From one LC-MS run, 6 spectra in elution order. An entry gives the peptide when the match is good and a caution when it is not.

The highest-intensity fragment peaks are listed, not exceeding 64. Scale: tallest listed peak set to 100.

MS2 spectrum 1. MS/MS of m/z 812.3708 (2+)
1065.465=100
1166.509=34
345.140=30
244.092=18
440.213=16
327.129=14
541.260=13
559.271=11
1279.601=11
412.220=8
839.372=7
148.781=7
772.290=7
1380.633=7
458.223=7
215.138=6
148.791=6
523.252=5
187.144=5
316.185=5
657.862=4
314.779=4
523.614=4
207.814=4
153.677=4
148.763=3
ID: (cam)-ADTLTPEEC(cam)QQFK 0.35
Annotated peaks:
* 839.37 = y6
* 1065.47 = y8 +PE
* 1166.51 = y9 +T
* 1279.60 = y10 +L
* 1380.63 = y11 +T
* 244.09 = b2 +(cam)-AD
* 345.14 = b3 +T
* 458.22 = b4 +L
* 559.27 = b5 +T
* 327.13 = b3-H2O
* 440.21 = b4-H2O
* 541.26 = b5-H2O
* 187.14 = internal-TL-CO
* 215.14 = internal-TL
* 316.19 = internal-TLT
* 772.29 = internal-PEEC(cam)QQ

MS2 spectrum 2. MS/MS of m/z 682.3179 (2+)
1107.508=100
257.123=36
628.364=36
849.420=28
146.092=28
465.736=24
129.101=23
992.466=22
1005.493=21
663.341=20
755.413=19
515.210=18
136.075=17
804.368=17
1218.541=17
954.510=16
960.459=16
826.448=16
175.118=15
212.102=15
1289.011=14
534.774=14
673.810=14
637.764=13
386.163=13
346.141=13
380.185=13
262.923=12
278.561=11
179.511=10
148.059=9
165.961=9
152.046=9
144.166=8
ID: (cam)-AQEEWTTGAWK 0.40
Annotated peaks:
* 663.34 = y6
* 849.42 = y7 +W
* 1107.51 = y9 +EE
* 257.12 = b2 +(cam)-AQ
* 386.16 = b3 +E
* 515.21 = b4 +E
* 129.10 = y1-H2O
* 960.46 = y8-H2O
* 1218.54 = y10-NH3
* 673.81 = parent-NH3++

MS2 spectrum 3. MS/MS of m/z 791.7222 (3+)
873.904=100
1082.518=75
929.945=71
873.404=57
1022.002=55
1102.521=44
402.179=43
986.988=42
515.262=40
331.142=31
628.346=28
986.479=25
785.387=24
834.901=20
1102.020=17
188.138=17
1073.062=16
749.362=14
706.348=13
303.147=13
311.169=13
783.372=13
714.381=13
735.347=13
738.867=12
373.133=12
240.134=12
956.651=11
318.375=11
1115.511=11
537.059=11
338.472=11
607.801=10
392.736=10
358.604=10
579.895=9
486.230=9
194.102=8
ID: (cam)-LC(cam)ALLYGDAEKPAESGGSQPPR 0.35
Annotated peaks:
* 785.39 = y8
* 1082.52 = y11 +PAE
* 873.40 = y17++
* 929.95 = y18++ +L
* 986.48 = y19++ +L
* 1022.00 = y20++ +A
* 1102.02 = y21++ +C(cam)
* 331.14 = b2 +(cam)-LC(cam)
* 402.18 = b3 +A
* 515.26 = b4 +L
* 628.35 = b5 +L
* 303.15 = a2
* 373.13 = internal-GDAE
* 873.90 = y17++ 13C
* 986.99 = y19++ 13C
* 1102.52 = y21++ 13C

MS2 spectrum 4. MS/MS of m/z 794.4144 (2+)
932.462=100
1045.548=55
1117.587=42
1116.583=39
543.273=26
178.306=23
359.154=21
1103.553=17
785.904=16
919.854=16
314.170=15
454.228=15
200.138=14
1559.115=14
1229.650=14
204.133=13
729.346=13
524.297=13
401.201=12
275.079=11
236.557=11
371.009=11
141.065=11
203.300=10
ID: ASAELALGENSEVLK(cam) 0.25 or ASAELALGENSE(cam)VLK 0.05 or ASAELALGE(cam)NSEVLK 0.05
Localization is not certain.
Annotated peaks, taking the likeliest candidate:
* 204.13 = y1 +K(cam)
* 932.46 = y8
* 1045.55 = y9 +L
* 1116.58 = y10 +A
* 359.15 = b4
* 543.27 = b6 +LA
* 141.07 = b2-H2O
* 454.23 = b5-H2O
* 785.90 = parent-NH3++
* 314.17 = internal-AEL
* 401.20 = internal-SAEL
* 1117.59 = y10 13C

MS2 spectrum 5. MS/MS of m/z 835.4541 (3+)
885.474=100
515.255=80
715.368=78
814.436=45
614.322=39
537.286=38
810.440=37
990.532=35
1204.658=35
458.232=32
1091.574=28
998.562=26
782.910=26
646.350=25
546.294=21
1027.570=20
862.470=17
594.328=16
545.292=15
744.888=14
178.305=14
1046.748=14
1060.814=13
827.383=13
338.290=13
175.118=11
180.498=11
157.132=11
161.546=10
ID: AVLAH(cam)VDVQTLSSQLAVTVGPGER 0.35 or AVLAHVD(cam)VQTLSSQLAVTVGPGER 0.10 or (cam)-AVLAHVDVQTLSSQLAVTVGPGER 0.05
Localization is not certain.
Annotated peaks, taking the likeliest candidate:
* 175.12 = y1 +R
* 458.23 = y4 +PGE
* 515.26 = y5 +G
* 614.32 = y6 +V
* 715.37 = y7 +T
* 814.44 = y8 +V
* 885.47 = y9 +A
* 998.56 = y10 +L
* 862.47 = b8
* 990.53 = b9 +Q
* 1091.57 = b10 +T
* 546.29 = b10++
* 1204.66 = b11 +L
* 646.35 = b12++ +S
* 810.44 = b15++ +SQL
* 537.29 = b10-H2O++
* 744.89 = b14-H2O++

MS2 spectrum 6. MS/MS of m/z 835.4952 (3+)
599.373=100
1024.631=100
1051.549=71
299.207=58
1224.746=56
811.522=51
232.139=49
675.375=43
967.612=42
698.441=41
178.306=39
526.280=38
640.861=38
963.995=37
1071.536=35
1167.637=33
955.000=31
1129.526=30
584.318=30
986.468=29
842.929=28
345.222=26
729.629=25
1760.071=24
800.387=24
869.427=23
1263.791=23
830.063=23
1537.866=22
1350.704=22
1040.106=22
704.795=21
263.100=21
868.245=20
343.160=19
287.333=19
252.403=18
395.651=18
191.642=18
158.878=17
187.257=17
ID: (cam)-IKPSTLQVENISIGGVLVPLELK 0.15 or IK(cam)PSTLQVENISIGGVLVPLELK 0.15
Localization is not certain.
Annotated peaks, taking the likeliest candidate:
* 599.37 = y5
* 698.44 = y6 +V
* 811.52 = y7 +L
* 967.61 = y9 +GV
* 1024.63 = y10 +G
* 1224.75 = y12 +SI
* 299.21 = b2 +(cam)-IK
* 1167.64 = b10
* 584.32 = b10++
* 640.86 = b11++ +I
* 1350.70 = b12-NH3
* 675.38 = b12-H2O++
* 343.16 = internal-VEN

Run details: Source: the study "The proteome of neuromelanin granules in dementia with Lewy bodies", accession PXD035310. The sample material stems from Homo sapiens. Exploratory study of the proteome of neuromelanin granules and the surrounding substantia nigra tissue, isolated by laser microdissection from post-mortem brains of dementia with Lewy bodies cases and healthy controls. Global label-free data-dependent proteomics was validated by targeted parallel reaction monitoring. Digestion of the proteins employed trypsin. Instrument used: Orbitrap Fusion Lumos. Fragmentation used: HCD.